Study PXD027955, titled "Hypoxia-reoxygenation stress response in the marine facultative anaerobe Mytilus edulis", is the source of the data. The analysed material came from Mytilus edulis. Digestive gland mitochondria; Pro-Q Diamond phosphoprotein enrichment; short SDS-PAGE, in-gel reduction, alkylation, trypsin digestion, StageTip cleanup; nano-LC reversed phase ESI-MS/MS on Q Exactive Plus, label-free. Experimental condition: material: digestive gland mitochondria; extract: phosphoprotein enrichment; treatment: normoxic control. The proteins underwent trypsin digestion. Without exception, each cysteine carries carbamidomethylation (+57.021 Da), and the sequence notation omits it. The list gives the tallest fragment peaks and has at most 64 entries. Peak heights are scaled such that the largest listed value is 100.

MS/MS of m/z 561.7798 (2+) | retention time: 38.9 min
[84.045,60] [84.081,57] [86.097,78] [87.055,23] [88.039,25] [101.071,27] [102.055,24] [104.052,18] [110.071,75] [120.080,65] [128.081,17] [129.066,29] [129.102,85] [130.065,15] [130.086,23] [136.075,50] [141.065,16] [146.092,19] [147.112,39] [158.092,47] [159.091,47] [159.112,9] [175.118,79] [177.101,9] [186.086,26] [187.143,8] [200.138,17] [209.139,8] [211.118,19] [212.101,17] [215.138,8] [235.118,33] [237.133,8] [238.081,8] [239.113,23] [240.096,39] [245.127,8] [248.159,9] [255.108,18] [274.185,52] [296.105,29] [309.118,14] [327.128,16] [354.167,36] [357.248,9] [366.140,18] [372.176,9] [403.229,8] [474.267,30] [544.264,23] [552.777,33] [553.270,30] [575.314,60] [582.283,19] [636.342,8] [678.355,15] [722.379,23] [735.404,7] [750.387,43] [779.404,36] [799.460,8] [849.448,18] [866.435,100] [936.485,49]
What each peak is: y1 +R at 175.118; y2 +V at 274.185; y3 +E at 403.229; y4 +A at 474.267; y5 +T at 575.314; y6 +F at 722.379; y7 +G at 779.404; y8 +S at 866.435; y1-NH3 at 158.092; b2-H2O at 239.113; b2-NH3 at 240.096; b3-NH3 at 327.128; a1 at 101.071; p-H2O²⁺ at 552.777; p-NH3²⁺ at 553.270; immonium E-H2O at 84.045; immonium E at 102.055; immonium F at 120.080
Candidate: QQSGFTAEVR
Probability correct: 99%
Modifications: none | Chemical formula: C47H75N15O17 | Precursor mass error: -1.3 ppm | Intensity explained: 40% | Bonds covered: 8 of 9 | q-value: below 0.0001 | Protein match: Vigilin (MEDL_42451, A0A8S3T7P4) | Species: Mytilus edulis | Order not fixed by the main ion series: none